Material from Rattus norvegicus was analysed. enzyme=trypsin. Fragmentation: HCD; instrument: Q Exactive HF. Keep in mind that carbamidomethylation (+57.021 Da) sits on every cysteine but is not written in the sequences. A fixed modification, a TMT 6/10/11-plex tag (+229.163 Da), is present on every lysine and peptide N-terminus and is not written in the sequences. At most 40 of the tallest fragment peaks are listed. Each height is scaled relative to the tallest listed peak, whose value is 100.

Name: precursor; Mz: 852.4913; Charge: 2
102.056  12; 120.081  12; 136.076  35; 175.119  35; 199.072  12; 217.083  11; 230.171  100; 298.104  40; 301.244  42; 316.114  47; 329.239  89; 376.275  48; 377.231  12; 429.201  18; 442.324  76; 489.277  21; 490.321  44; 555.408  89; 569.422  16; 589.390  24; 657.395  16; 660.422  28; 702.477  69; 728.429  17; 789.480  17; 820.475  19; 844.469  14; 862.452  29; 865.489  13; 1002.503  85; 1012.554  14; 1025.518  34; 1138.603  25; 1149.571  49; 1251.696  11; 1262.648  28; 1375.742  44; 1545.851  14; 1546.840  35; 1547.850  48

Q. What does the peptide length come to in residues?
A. Length: 12 residues.

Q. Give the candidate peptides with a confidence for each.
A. VLLFPWTEQSVR
Probability: 0.99
Other possibilities: none found

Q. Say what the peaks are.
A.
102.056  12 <imm E>; 120.081  12 <imm F>; 136.076  35 <n/a>; 175.119  35 <y1>; 199.072  12 <n/a>; 217.083  11 <n/a>; 230.171  100 <cleaved tag>; 298.104  40 <n/a>; 301.244  42 <a1>; 316.114  47 <n/a>; 329.239  89 <b1>; 376.275  48 <n/a>; 377.231  12 <n/a>; 429.201  18 <n/a>; 442.324  76 <b2>; 489.277  21 <y4>; 490.321  44 <n/a>; 555.408  89 <b3>; 569.422  16 <n/a>; 589.390  24 <n/a>; 657.395  16 <n/a>; 660.422  28 <n/a>; 702.477  69 <b4>; 728.429  17 <n/a>; 789.480  17 <n/a>; 820.475  19 <n/a>; 844.469  14 <n/a>; 862.452  29 <n/a>; 865.489  13 <n/a>; 1002.503  85 <y8>; 1012.554  14 <n/a>; 1025.518  34 <n/a>; 1138.603  25 <n/a>; 1149.571  49 <y9>; 1251.696  11 <n/a>; 1262.648  28 <y10>; 1375.742  44 <y11>; 1545.851  14 <n/a>; 1546.840  35 <n/a>; 1547.850  48 <n/a>
Probably mixed in: EFLENYLLTDEGLEAVNK/3 at m/z 852.46, with y1 376.275, y2 490.321, y3 589.390, y4 660.422, b5 862.452, b6 1025.518, b7 1138.603